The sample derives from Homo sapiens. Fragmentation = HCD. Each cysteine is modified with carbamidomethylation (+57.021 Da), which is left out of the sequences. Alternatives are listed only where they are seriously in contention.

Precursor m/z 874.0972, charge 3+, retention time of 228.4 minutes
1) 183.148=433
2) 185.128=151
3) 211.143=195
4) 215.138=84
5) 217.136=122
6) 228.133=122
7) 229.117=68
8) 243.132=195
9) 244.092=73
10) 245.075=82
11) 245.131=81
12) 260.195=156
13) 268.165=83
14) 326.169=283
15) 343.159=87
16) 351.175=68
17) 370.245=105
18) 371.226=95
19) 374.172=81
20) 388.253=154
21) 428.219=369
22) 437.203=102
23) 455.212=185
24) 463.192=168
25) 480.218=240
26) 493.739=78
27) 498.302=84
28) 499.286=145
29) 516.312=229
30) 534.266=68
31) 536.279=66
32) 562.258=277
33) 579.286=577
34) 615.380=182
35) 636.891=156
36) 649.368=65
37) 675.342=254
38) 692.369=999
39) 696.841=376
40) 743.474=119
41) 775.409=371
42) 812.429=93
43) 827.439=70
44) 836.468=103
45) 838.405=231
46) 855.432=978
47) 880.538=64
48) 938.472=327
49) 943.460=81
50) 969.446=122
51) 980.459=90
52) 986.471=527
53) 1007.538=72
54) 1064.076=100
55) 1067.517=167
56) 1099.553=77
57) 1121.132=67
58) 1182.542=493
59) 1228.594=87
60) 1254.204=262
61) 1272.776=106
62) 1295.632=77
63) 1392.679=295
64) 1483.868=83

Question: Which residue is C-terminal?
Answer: K = lysine.

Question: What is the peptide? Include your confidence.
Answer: [Carbamyl]-HGLEVIYMIEPIDEYCVQQLK, high

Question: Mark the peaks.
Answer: 183.148 is PI-CO internal, 211.143 is PI internal, 215.138 is LE-CO internal, 217.136 is MI-CO internal, 228.133 is VQ internal, 229.117 is EV internal, 243.132 is LE internal, 245.075 is DE internal, 245.131 is MI internal, 260.195 is y2, 326.169 is PID internal, 351.175 is b3, 370.245 is y3-H2O, 371.226 is y3-NH3, 374.172 is MIE internal, 388.253 is y3, 428.219 is b7^2, 455.212 is EPID internal, 480.218 is b4, 493.739 is b8^2, 498.302 is y4-H2O, 499.286 is y4-NH3, 516.312 is y4, 579.286 is b5, 615.380 is y5, 692.369 is b6, 696.841 is y11^2, 775.409 is y6, 827.439 is a7, 855.432 is b7, 938.472 is y7, 986.471 is b8, 1067.517 is y8, 1099.553 is b9, 1182.542 is y9, 1228.594 is b10, 1295.632 is y10, 1392.679 is y11
Likely co-fragmented peptide: AIVQDQGCLPGLILFMDHPNPPVVHSALLALR, charge 4, m/z 873.72; its peaks: 185.128 is b2, 743.474 is y7, 880.538 is y8, 1272.776 is y12, 1483.868 is y14